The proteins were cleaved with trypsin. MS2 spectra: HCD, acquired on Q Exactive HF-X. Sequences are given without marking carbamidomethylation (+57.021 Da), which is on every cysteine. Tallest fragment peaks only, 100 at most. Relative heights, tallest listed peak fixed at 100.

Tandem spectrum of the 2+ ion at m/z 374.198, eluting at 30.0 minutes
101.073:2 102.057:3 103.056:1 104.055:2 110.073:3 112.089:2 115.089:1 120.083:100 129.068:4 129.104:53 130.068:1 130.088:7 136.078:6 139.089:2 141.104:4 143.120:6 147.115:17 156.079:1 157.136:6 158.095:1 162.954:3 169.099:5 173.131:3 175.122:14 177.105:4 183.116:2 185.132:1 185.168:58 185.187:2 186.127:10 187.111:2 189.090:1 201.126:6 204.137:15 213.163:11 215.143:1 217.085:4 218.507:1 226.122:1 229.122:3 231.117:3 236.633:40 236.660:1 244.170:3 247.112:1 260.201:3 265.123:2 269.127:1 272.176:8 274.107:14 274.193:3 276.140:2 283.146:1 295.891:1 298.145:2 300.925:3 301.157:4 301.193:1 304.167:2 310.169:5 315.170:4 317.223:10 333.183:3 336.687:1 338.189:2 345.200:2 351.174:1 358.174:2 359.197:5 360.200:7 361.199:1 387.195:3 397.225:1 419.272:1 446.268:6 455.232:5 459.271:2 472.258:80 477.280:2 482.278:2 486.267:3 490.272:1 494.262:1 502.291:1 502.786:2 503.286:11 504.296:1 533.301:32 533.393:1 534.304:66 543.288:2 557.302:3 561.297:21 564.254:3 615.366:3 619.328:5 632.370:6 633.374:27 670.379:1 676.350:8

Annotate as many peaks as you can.
175.12 -> y1 +R, 304.17 -> y2 +E, 472.26 -> y4 +PA, 236.63 -> y4 2+, 619.33 -> y5 +F, 310.17 -> y5 2+, 676.35 -> y6 +G, 129.07 -> b2 +AG, 276.14 -> b3 +F, 158.10 -> y1-NH3, 358.17 -> y3-NH3, 455.23 -> y4-NH3, 101.07 -> a2, 298.15 -> PAE internal, 102.06 -> immonium E, 112.09 -> immonium R-NH3, 120.08 -> immonium F

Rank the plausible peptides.
AGFPAER (prob. 95%)

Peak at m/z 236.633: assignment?
m/z 236.633 is labelled y4 2+, which refers to the last 4 residues (PAER), charge 2+.

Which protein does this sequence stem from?
Diaminopimelate decarboxylase (lysA, A0A1D2KJ48, Brochothrix thermosphacta), residues 98 to 104.

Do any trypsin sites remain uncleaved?
No, none.